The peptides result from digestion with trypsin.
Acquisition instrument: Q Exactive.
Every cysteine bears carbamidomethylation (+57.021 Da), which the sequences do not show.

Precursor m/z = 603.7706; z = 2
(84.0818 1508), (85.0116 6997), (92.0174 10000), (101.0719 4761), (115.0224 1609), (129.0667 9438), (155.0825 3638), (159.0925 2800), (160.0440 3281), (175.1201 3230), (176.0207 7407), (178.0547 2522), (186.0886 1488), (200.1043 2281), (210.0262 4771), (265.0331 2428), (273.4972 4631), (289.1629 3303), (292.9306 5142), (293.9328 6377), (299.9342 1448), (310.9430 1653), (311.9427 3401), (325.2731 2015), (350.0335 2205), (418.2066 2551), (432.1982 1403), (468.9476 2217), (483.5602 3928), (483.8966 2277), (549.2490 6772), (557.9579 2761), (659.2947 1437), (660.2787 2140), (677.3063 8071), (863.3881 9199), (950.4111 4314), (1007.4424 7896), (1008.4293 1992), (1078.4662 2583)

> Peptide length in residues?
It contains 11 residues.

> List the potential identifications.
GAAGSWQMENR
Certainty: confident
Other possibilities: n/a

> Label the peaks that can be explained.
| m/z | ion |
|---|---|
| 101.0719 | a2 |
| 129.0667 | b2 |
| 159.0925 | imm(W) |
| 175.1201 | y1 |
| 200.1043 | b3 |
| 289.1629 | y2 |
| 418.2066 | y3 |
| 432.1982 | y6++ |
| 549.2490 | y4 |
| 659.2947 | y5-H2O |
| 660.2787 | y5-NH3 |
| 677.3063 | y5 |
| 863.3881 | y6 |
| 1007.4424 | y8 |